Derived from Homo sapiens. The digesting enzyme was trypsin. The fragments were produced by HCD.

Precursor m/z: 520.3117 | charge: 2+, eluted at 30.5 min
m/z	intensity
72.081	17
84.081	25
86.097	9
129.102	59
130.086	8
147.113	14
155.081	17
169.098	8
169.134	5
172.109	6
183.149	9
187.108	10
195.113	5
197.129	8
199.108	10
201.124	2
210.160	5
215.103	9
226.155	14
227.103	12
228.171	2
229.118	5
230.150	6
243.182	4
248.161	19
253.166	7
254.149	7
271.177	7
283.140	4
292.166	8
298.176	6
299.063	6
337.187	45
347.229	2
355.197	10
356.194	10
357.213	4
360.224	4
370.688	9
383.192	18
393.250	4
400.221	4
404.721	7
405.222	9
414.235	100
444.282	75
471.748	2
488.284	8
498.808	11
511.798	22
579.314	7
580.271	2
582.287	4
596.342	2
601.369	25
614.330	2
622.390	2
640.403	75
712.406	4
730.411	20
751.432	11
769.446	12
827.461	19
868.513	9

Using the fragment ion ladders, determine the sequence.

Precursor record: m/z 520.3117 | charge 2+ | neutral mass 1038.609 Da.

y series read C-terminus first; origin at water plus a proton (19.018):
y1 147.113: +128.095 = K
y2 248.161: +101.048 = T
y3 347.229: +99.068 = V
y4 444.282: +97.053 = P
y6 640.403: +196.121 = tentatively P + V, order unknown
y7 769.446: +129.043 = E
y8 868.513: +99.067 = V
Whole peptide (MH+) minus the last y ion: 171.10 = K with the terminal +43.01

The b series goes from the N-terminus, and its starting value is a proton (1.007):
b1 172.109: +171.102 = K with the terminal +43.01
b2 271.177: +99.068 = V
b3 400.221: +129.044 = E
b5 596.342: +196.121 = tentatively P + V, order unknown

What the steps support is [Carbamyl]-KVE[gap 196.121]PVTK; they leave the rest open.

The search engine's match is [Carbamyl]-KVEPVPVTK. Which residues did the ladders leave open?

PV accounts for the 196.121 gap (calc. 196.121).
Whole peptide: calculated 1038.607 Da, measured 1038.609.

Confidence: 99%
Fragment ions: 147.113 = y1, 248.161 = y2, 347.229 = y3, 444.282 = y4, 640.403 = y6, 769.446 = y7, 868.513 = y8, 172.109 = b1, 271.177 = b2, 400.221 = b3, 596.342 = b5, 129.102 = y1-H2O, 130.086 = y1-NH3, 230.150 = y2-H2O, 622.390 = y6-H2O, 751.432 = y7-H2O, 253.166 = b2-H2O, 254.149 = b2-NH3, 383.192 = b3-NH3, 579.314 = b5-NH3, 243.182 = a2, 511.798 = parent-NH3 2+, 298.176 = internal-PVT, 393.250 = internal-PVPV, 72.081 = imm(V), 84.081 = imm(K-NH3)